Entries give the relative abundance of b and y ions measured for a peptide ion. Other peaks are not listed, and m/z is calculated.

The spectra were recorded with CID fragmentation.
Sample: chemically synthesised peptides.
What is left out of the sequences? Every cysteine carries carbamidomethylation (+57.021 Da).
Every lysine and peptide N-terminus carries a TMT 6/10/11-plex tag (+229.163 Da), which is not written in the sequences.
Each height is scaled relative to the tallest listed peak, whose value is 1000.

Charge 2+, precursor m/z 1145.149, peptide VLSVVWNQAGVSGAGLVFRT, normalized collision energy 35
1961.060(200) y19
1867.064(133) b17
1847.976(267) y18
1767.995(133) b16
1760.944(267) y17
1661.876(467) y16
1597.890(133) b14
1562.807(533) y15
1526.853(200) b13
1469.831(267) b12
1382.799(333) b11
1376.728(400) y14
1283.731(267) b10
1262.685(333) y13
1226.709(400) b9
1155.672(267) b8
1134.627(200) y12
1085.620(867) b19^2
1063.589(1000) y11
1027.614(467) b7
1006.568(467) y10
981.034(267) y19^2
924.492(400) y18^2
913.571(333) b6
907.500(600) y9
880.976(200) y17^2
831.442(133) y16^2
781.907(133) y15^2
763.446(133) y7
727.492(600) b5
692.409(133) y6
688.868(133) y14^2
635.388(67) y5
628.423(267) b4
529.355(333) b3
442.323(133) b2
423.235(67) y3

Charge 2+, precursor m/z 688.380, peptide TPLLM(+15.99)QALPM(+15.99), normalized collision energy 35
1113.654(1000) b8
1045.542(20) y9
1000.570(50) b7
929.533(10) b6
654.439(20) b4
575.286(20) y5
541.355(20) b3
376.190(30) y3
331.218(20) b1
263.106(440) y2

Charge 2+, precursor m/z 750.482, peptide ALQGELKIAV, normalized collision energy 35
1199.756(150) y9
1198.756(10) b7
1086.672(140) y8
958.613(240) y7
901.592(40) y6
841.498(90) b6
772.549(140) y5
728.414(440) b5
691.942(1000) b9^2
659.465(120) y4
656.424(840) b8^2
600.382(980) y9^2
599.371(130) b4
542.350(220) b3
414.291(140) b2
386.778(50) y5^2
302.207(30) y3
301.207(140) b1

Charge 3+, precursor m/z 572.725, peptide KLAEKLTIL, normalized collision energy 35
1129.739(167) y8
1016.655(250) y7
945.618(250) y6
900.592(83) b4
816.576(333) y5
793.036(167) b8^2
771.549(500) b3
736.494(1000) b7^2
700.512(167) b2
685.971(583) b6^2
629.429(500) b5^2
587.428(167) b1
459.318(83) y4
450.800(833) b4^2
386.278(500) b3^2
350.760(417) b2^2
294.218(500) b1^2

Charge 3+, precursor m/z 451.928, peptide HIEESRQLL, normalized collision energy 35
874.463(140) y7
745.420(560) y6
738.398(20) b4
616.378(300) y5
611.841(1000) b8^2
609.356(80) b3
555.299(580) b7^2
529.346(60) y4
494.277(120) y8^2
491.269(100) b6^2
480.313(340) b2
437.735(60) y7^2
413.219(260) b5^2
373.245(60) y3
369.703(240) b4^2
367.229(880) b1
305.182(720) b3^2
245.186(40) y2
240.660(100) b2^2
132.102(40) y1

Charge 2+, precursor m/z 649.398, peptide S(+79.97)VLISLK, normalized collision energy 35
922.521(10) b6
901.628(240) y6
802.560(260) y5
722.405(220) b4
689.476(230) y4
609.321(1000) b3
576.392(400) y3
496.237(10) b2
489.360(90) y2
397.169(100) b1
376.276(140) y1

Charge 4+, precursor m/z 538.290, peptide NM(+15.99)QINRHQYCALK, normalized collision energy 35
883.491(62) y5
831.396(292) b11^2
795.877(42) b10^2
766.422(83) y10^2
720.428(604) y4
715.862(417) b9^2
709.880(396) y9^2
652.858(104) y8^2
634.330(688) b8^2
619.307(125) b3
602.982(146) y12^3
592.294(271) b12^3
574.808(21) y7^2
570.301(583) b7^2
560.397(750) y3
554.599(854) b11^3
553.970(21) y11^3
530.920(312) b10^3
511.284(104) y10^3
506.278(125) y6^2
501.771(188) b6^2
491.249(104) b2
489.360(938) y2
477.577(833) b9^3
473.589(104) y9^3
442.249(42) y5^2
435.575(42) y8^3
376.276(1000) y1
360.717(167) y4^2
344.213(62) b1
245.184(42) y2^2

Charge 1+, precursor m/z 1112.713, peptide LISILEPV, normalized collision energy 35
995.634(120) b7
898.581(1000) b6
769.539(180) b5
656.454(90) b4
543.370(50) b3
456.338(30) b2
343.254(10) b1

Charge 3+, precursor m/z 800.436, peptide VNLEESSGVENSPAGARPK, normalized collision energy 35
1770.871(24) b16
1714.892(24) y15
1699.834(24) b15
1642.812(24) b14
1585.850(48) y14
1498.818(60) y13
1474.722(143) b12
1411.786(83) y12
1387.690(155) b11
1354.764(36) y11
1273.647(405) b10
1255.696(262) y10
1144.605(369) b9
1126.653(333) y9
1045.536(440) b8
1036.035(738) y18^2
1012.610(381) y8
988.515(167) b7
979.013(428) y17^2
963.990(524) b17^2
925.578(917) y7
922.471(619) y16^2
901.483(310) b6
857.950(452) y15^2
828.525(95) y6
814.451(524) b5
793.428(369) y14^2
757.488(190) y5
749.912(476) y13^2
706.396(310) y12^2
700.467(119) y4
685.408(702) b4
677.886(107) y11^2
629.430(179) y3
628.351(322) y10^2
563.830(1000) y9^2
556.366(369) b3
506.809(333) y8^2
473.328(631) y2
463.293(464) y7^2
443.282(333) b2
379.248(48) y5^2
376.276(131) y1
350.737(36) y4^2
329.239(322) b1

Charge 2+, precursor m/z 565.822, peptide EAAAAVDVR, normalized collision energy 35
956.525(20) b8
857.457(1000) b7
772.431(20) y8
742.430(40) b6
701.394(10) y7
643.361(40) b5
572.324(20) b4
501.287(30) b3
430.250(20) b2
359.213(20) b1
274.187(690) y2
175.119(40) y1

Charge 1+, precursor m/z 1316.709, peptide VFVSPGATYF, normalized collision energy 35
1151.630(490) b9
988.567(510) b8
887.519(410) b7
841.409(10) y8
816.482(160) b6
759.460(10) b5
742.341(110) y7
662.407(1000) b4
655.309(260) y6
575.375(530) b3
476.307(310) b2

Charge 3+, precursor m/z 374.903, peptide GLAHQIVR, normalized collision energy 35
652.389(15) y5
608.372(200) b4
515.330(769) y4
474.795(54) b7^2
471.313(731) b3
425.261(138) b6^2
400.276(69) b2
387.271(431) y3
368.719(1000) b5^2
362.217(15) y6^2
326.698(192) y5^2
304.690(408) b4^2
287.192(15) b1
274.187(115) y2
258.169(31) y4^2
175.119(100) y1

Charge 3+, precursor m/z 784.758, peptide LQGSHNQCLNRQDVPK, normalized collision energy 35
1879.939(23) b14
1537.786(11) b11
1381.684(11) b10
1005.510(114) y15^2
994.527(34) b7
989.000(23) b15^2
971.584(11) y6
941.481(216) y14^2
940.473(193) b14^2
912.970(34) y13^2
890.939(1000) b13^2
869.454(57) y12^2
866.468(34) b6
833.426(45) b12^2
815.482(34) y5
800.925(34) y11^2
769.396(193) b11^2
752.425(636) b5
743.904(148) y10^2
691.346(34) b10^2
687.424(57) y4
679.874(45) y9^2
634.324(34) b9^2
615.366(57) b4
599.859(34) y8^2
577.782(34) b8^2
572.397(352) y3
543.317(23) y7^2
528.334(34) b3
497.767(34) b7^2
486.295(23) y6^2
473.328(295) y2
471.313(57) b2
433.738(11) b6^2
376.276(170) y1
344.216(11) y4^2
343.254(57) b1